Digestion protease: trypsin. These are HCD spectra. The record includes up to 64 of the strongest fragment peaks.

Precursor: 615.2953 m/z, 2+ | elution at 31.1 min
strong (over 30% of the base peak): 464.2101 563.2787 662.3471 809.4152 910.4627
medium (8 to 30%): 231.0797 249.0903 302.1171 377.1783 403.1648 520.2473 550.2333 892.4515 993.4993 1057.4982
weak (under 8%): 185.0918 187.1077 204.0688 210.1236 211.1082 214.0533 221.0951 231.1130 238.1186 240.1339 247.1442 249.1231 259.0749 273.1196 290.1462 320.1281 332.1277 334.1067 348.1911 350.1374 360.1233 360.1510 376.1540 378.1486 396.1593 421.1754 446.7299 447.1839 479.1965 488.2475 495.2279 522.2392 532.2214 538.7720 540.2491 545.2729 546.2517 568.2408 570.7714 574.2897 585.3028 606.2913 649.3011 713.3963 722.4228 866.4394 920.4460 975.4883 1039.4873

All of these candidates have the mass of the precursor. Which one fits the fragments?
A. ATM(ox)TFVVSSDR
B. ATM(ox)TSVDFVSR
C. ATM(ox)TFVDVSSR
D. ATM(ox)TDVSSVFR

ATM(ox)TFVVSSDR, labeled A. Matches among the b and y ions: 11 for A, 5 for B, 8 for C and 5 for D.

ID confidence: 99%
Fragment assignments: 187.11 (int VS), 221.10 (int TM(ox)-CO), 231.08 (int TM(ox)-H2O), 231.11 (int TF-H2O), 247.14 (int FV), 249.09 (int TM(ox)), 249.12 (int TF), 273.12 (y2-NH3), 290.15 (y2), 302.12 (b3-H2O), 320.13 (b3), 332.13 (int TM(ox)T-H2O), 348.19 (int TFV), 350.14 (int TM(ox)T), 360.15 (y3-NH3), 377.18 (y3), 378.15 (int M(ox)TF-H2O), 396.16 (int M(ox)TF), 403.16 (b4-H2O), 421.18 (b4), 446.73 (y8-H2O^2), 447.18 (y4-NH3), 464.21 (y4), 495.23 (int M(ox)TFV), 520.25 (y9-H2O^2), 540.25 (a5), 545.27 (y5-H2O), 546.25 (y5-NH3), 550.23 (b5-H2O), 563.28 (y5), 568.24 (b5), 570.77 (y10-H2O^2), 606.29 (parent-H2O^2), 649.30 (b6-H2O), 662.35 (y6), 809.42 (y7), 892.45 (y8-H2O), 910.46 (y8), 993.50 (y9-CH4SO), 1039.49 (y9-H2O), 1057.50 (y9)